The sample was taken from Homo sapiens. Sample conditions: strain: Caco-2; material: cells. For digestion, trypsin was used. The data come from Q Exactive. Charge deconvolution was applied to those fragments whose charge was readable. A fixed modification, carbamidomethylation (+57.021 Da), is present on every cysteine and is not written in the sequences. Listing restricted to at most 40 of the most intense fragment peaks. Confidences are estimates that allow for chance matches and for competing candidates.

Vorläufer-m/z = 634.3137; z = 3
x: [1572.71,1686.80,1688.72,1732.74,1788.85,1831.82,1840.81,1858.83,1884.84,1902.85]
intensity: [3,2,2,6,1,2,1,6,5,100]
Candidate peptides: no reliable match
Measured neutral mass: 1899.919 Da